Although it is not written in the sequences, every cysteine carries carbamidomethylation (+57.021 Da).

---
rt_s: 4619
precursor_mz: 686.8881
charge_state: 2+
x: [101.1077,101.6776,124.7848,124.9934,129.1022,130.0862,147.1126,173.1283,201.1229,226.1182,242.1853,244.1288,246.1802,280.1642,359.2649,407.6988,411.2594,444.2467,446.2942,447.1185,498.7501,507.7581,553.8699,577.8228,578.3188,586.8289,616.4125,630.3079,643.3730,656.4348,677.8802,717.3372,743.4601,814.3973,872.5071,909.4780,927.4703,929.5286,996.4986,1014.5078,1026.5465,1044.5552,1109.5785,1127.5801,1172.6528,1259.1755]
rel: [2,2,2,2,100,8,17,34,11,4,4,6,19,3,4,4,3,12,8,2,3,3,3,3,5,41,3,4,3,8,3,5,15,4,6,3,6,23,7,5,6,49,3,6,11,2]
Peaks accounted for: 129.1022 -> y1-H2O, 586.8289 -> y11 2+, 173.1283 -> a2, 246.1802 -> y2, 147.1126 -> y1, 201.1229 -> b2, 1172.6528 -> y11, 130.0862 -> y1-NH3, 1026.5465 -> b10, 578.3188 -> y11-NH3 2+, 577.8228 -> y11-H2O 2+, 1109.5785 -> b11-H2O, 677.8802 -> prec-H2O 2+, 411.2594 -> b4, 101.1077 -> imm(K)
Peptide call: LSIPKAEGTETVK
Estimated probability: 85%
Alternative assignments: LSPIKAEGTETVK, probability 5%
The order of two neighbouring residues is in doubt.
Mods: none | Mass error: +0.5 ppm | Share of listed intensity explained: 56% | Bond coverage: 5 of 12 | Neutral mass: 1371.762 Da | Residues the ladder does not order: L1-S2, I3-P4, K5-E10

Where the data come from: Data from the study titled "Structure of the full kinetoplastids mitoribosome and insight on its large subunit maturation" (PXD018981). The study's record names Leishmania tarentolae and Trypanosoma cruzi cruzi. Proteins were cut into peptides with trypsin. MS/MS acquired on Q Exactive.